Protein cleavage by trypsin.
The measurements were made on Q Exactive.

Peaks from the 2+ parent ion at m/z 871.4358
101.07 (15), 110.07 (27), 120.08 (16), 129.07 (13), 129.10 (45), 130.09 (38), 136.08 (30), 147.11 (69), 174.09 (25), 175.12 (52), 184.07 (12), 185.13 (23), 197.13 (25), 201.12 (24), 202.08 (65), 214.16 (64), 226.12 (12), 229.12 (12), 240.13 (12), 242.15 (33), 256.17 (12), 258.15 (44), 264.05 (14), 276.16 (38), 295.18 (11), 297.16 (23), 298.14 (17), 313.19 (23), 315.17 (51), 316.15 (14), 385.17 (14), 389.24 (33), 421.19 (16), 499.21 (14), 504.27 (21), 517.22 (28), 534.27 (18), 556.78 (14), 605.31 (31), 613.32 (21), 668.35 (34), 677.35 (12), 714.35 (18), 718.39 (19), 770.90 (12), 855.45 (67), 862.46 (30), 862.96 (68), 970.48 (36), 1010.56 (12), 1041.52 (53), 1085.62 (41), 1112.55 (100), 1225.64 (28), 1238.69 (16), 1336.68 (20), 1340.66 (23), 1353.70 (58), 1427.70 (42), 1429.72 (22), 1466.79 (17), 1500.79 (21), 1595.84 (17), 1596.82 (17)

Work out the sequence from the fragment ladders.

Given a precursor m/z of 871.4358 and a charge of 2+, the neutral mass equals 1740.857 Da.

y ladder from the C-terminus, baseline water + proton = 19.018:
y1 175.12: +156.10 = R
y3 421.19: +246.07 = tentatively D + M, order unknown
y4 534.27: +113.08 = L/I
y5 605.31: +71.04 = A
y6 718.39: +113.08 = L/I
y7 855.45: +137.06 = H
y8 970.48: +115.03 = D
y9 1041.52: +71.04 = A
y10 1112.55: +71.03 = A
y11 1225.64: +113.09 = L/I
y12 1340.66: +115.02 = D
y13 1427.70: +87.04 = S
From the final y ion to the whole peptide (MH+): 314.16 = tentatively K + W, order unknown

b series, N-terminal residue first, counted from a proton (1.007):
b2 202.08: +201.07 = tentatively N + S, order unknown
b3 315.17: +113.09 = L/I
b5 517.22: +202.05 = tentatively D + S, order unknown

Together the steps give <gap 201.07>LSDLAADHLAL<gap 246.07>R, with each open stretch written as its mass. Mass does not tell L from I, so L stands for either.

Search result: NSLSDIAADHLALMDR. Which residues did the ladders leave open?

NS weighs 201.075, for the gap of 201.07.
MD weighs 246.067, for the gap of 246.07.
The whole peptide comes to 1740.846 Da, against 1740.857 measured.

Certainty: confident
Ion assignments: Imm-H 110.07; a2 174.09; y1 175.12; b2-H2O 184.07; int. IA 185.13; int. SL 201.12; b2 202.08; int. DI 229.12; int. IAA 256.17; b3-H2O 297.16; b3-NH3 298.14; b3 315.17; int. LSD 316.15; b4-NH3 385.17; y3 421.19; b5-H2O 499.21; b5 517.22; y4 534.27; y10 2+ 556.78; y5 605.31; y11 2+ 613.32; y13 2+ 714.35; y6 718.39; y14 2+ 770.90; y7 855.45; y8 970.48; y9 1041.52; y10 1112.55; y11 1225.64; y12 1340.66; y13 1427.70